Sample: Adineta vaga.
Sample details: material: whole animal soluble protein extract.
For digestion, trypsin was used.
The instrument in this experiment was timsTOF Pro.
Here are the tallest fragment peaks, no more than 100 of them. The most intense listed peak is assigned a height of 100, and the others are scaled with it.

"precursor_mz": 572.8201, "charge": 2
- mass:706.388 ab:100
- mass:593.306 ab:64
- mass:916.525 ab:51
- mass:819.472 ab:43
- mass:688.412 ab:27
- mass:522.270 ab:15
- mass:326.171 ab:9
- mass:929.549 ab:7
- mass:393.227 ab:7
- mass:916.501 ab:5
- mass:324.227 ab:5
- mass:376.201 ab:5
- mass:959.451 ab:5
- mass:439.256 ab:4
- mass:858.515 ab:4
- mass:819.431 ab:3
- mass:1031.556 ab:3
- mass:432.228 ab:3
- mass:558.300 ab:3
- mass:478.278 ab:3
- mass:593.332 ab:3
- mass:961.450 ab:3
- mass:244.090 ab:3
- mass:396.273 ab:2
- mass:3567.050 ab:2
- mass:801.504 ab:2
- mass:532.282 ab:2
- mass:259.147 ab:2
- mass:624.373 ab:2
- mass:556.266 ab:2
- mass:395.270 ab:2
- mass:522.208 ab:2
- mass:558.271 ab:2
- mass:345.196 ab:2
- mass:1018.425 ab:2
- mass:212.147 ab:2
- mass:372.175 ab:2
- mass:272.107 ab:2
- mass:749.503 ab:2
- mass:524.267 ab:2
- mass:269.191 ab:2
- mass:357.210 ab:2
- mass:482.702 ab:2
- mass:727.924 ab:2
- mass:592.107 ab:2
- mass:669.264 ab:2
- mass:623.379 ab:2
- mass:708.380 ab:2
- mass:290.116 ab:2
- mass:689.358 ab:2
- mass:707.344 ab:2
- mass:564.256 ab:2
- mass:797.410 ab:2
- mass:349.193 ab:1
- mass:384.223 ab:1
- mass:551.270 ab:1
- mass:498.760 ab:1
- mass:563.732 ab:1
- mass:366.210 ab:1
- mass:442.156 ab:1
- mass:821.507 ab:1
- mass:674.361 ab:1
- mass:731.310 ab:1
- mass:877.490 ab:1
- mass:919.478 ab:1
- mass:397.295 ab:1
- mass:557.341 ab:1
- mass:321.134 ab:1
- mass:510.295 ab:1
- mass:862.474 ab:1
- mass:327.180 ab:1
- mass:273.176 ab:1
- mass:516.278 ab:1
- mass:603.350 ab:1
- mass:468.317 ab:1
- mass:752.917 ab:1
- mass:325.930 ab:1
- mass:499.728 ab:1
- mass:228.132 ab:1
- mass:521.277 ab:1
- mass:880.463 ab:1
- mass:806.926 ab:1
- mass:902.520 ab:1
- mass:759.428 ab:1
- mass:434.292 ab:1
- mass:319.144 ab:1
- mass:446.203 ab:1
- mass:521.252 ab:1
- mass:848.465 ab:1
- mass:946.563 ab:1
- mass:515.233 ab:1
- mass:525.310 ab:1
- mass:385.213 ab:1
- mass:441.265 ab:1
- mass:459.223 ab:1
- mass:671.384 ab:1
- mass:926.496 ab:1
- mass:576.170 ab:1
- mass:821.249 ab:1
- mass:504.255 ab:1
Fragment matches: 706.388 -> y_6; 593.306 -> y_5; 916.525 -> y_8; 819.472 -> y_7; 522.270 -> y_4; 326.171 -> b_3; 393.227 -> y_3; 324.227 -> internal-PLI; 376.201 -> y_3-NH3; 439.256 -> b_4; 1031.556 -> y_9; 395.270 -> internal-PLIA; 623.379 -> b_6; 689.358 -> y_6-NH3; 516.278 -> y_9++; 504.255 -> y_4-H2O
Rank 1: LDPLIAEAFR
Estimated probability: 99%
PTMs: none; Molecular formula: C53H85N13O15; Calculated mass: 1143.6288 Da; Intensity explained: 64%; Cleavages seen: 7 of 9; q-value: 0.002; Order not fixed by the main ion series: A8-R10